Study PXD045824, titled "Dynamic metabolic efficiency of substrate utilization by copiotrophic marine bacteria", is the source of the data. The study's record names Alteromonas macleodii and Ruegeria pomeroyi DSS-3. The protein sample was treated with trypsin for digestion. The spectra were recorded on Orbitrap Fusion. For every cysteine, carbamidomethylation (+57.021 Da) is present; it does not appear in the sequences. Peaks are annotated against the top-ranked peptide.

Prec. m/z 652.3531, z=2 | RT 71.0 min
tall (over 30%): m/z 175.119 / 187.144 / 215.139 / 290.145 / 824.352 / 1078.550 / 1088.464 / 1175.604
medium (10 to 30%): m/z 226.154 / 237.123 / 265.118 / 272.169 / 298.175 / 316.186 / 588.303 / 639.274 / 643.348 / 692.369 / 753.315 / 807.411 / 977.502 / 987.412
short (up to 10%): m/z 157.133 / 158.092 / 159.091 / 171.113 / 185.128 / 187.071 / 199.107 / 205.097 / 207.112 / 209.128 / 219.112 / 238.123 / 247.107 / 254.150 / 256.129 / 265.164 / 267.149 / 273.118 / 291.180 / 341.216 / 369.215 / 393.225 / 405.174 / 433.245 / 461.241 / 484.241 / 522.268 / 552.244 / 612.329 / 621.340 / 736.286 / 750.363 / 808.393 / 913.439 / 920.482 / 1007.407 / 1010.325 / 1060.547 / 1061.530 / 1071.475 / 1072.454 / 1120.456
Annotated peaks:
158.092: y1-NH3
175.119: y1
209.128: b2-NH3
226.154: b2
256.129: int(PTG)
369.215: int(PTGI)
393.225: y3
484.241: int(PTGID)
522.268: y4
588.303: y11(2+)
612.329: b6
621.340: y5
643.348: precursor-H2O(2+)
692.369: y6
807.411: y7
920.482: y8
977.502: y9
1060.547: y10-H2O
1061.530: y10-NH3
1078.550: y10
1175.604: y11
Candidate peptides:
#1 KPTGIDAVEFAR (confidence 0.99)
Monoisotopic mass: 1302.6932 Da; Precursor mass error: -1.2 ppm; Bonds covered: 10 of 11; Residues the ladder does not order: F10-A11
Likely interfering peptide: TLTYANSFDDR (2+, m/z 651.80): b2 215.139, y2 290.145, b3 316.186, y3 405.174, y4 552.244, y5 639.274, y6 753.315, y7 824.352, y8 987.412, y9 1088.464